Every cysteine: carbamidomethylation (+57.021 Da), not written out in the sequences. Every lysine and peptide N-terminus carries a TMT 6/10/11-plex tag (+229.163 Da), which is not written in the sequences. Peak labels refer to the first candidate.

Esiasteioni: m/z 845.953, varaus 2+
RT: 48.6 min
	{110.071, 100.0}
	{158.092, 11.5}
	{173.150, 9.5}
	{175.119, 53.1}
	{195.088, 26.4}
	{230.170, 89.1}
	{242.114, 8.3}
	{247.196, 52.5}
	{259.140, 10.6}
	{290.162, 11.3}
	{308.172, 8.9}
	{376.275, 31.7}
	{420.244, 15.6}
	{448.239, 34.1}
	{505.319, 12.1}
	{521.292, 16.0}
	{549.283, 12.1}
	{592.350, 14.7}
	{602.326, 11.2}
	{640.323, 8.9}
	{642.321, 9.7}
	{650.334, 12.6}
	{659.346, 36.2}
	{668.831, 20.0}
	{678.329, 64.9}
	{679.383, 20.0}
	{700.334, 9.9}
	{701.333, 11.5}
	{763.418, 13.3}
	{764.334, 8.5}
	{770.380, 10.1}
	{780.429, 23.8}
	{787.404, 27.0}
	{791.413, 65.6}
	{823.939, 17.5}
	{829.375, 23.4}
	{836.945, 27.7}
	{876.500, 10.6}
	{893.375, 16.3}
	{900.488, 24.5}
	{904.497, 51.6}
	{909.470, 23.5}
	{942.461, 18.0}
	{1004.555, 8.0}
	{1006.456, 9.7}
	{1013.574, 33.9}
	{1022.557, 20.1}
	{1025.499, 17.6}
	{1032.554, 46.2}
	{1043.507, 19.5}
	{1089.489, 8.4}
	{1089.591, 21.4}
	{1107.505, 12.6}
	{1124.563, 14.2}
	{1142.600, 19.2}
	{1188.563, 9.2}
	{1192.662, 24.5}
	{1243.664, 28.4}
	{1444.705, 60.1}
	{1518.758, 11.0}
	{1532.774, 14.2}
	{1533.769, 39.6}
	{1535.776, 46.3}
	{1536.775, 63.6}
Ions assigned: 175.12 -> y1 | 602.33 -> y6 | 659.35 -> y7 | 787.40 -> y8 | 900.49 -> y9 | 1013.57 -> y10 | 1243.66 -> y12 | 448.24 -> b1 | 549.28 -> b2 | 678.33 -> b3 | 791.41 -> b4 | 904.50 -> b5 | 1032.55 -> b6 | 158.09 -> y1-17 | 259.14 -> y2-17 | 642.32 -> y7-17 | 770.38 -> y8-17 | 420.24 -> a1 | 521.29 -> a2 | 650.33 -> a3 | 763.42 -> a4 | 876.50 -> a5 | 1004.56 -> a6 | 836.95 -> prec-18^2 | 242.11 -> int. GPS | 230.17 -> whole tag
Sequences that fit:
1. W(diox)TELLQGPSAATR (90%)
Elemental formula: C71[13C]4H120N19[15N]O24; Share of listed intensity explained: 45%; Protein match: Syntaxin-6 (Stx6, Q63635); Residues: 28-40; Taxon: Rattus norvegicus; Precursor neutral mass: 1689.891 Da; Stretches of unproven order: P8-T12

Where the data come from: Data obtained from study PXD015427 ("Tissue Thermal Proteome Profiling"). The sample comes from Rattus norvegicus. Digestion: trypsin. Recorded with HCD fragmentation (instrument: Q Exactive).